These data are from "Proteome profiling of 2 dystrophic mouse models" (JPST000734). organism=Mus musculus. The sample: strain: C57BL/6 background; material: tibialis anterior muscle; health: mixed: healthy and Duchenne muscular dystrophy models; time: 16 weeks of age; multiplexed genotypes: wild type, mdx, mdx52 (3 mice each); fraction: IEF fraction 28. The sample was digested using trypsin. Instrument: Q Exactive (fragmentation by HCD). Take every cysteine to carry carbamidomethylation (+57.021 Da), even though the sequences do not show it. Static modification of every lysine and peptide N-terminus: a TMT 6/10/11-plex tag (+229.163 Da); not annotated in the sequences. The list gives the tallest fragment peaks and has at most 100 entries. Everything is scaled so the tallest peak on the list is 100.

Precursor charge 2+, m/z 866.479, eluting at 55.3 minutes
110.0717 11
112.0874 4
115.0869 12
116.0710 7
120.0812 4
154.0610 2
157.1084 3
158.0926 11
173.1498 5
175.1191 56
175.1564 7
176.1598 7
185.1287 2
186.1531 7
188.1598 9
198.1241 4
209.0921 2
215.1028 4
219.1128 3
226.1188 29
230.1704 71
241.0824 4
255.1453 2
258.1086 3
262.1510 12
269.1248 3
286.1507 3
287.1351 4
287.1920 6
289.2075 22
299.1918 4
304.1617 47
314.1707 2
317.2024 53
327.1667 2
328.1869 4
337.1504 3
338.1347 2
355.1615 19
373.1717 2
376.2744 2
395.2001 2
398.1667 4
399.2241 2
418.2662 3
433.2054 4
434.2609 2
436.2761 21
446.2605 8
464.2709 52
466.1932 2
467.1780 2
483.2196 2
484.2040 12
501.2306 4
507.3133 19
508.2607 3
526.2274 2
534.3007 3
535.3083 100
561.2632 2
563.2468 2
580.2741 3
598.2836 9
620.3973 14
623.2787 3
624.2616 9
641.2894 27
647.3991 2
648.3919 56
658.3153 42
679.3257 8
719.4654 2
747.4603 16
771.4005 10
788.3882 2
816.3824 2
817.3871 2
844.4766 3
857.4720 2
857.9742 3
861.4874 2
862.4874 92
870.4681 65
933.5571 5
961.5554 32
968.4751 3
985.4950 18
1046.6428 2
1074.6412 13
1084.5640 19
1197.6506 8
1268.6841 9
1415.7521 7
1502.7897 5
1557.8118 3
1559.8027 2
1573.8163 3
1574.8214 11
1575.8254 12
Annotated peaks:
| m/z | ion |
|---|---|
| 175.1191 | y1 +R |
| 304.1617 | y2 +E |
| 433.2054 | y3 +E |
| 561.2632 | y4 +Q |
| 658.3153 | y5 +P |
| 771.4005 | y6 +I |
| 870.4681 | y7 +V |
| 985.4950 | y8 +D |
| 1084.5640 | y9 +V |
| 1197.6506 | y10 +I |
| 1268.6841 | y11 +A |
| 1415.7521 | y12 +F |
| 317.2024 | b1 +S |
| 464.2709 | b2 +F |
| 535.3083 | b3 +A |
| 648.3919 | b4 +I |
| 747.4603 | b5 +V |
| 862.4874 | b6 +D |
| 961.5554 | b7 +V |
| 1074.6412 | b8 +I |
| 157.1084 | y1-H2O |
| 158.0926 | y1-NH3 |
| 286.1507 | y2-H2O |
| 287.1351 | y2-NH3 |
| 641.2894 | y5-NH3 |
| 968.4751 | y8-NH3 |
| 446.2605 | b2-H2O |
| 844.4766 | b6-H2O |
| 289.2075 | a1 |
| 436.2761 | a2 |
| 507.3133 | a3 |
| 620.3973 | a4 |
| 719.4654 | a5 |
| 933.5571 | a7 |
| 1046.6428 | a8 |
| 857.4720 | precursor-H2O(2+) |
| 185.1287 | AI internal |
| 198.1241 | PQ-CO internal |
| 215.1028 | VD internal |
| 219.1128 | FA internal |
| 226.1188 | PQ internal |
| 258.1086 | QE internal |
| 314.1707 | VDV internal |
| 328.1869 | IVD internal |
| 337.1504 | PQE-H2O internal |
| 355.1615 | PQE internal |
| 399.2241 | AIVD internal |
| 484.2040 | PQEE internal |
| 112.0874 | imm R-NH3 |
| 120.0812 | imm F |
| 230.1704 | whole tag |
| 857.9742 | precursor-H2O(2+) iso1 |
Match: SFAIVDVIPQEER, near certain
PTMs: only the fixed ones
Bond coverage: 12 of 12
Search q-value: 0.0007
Order taken from the database: none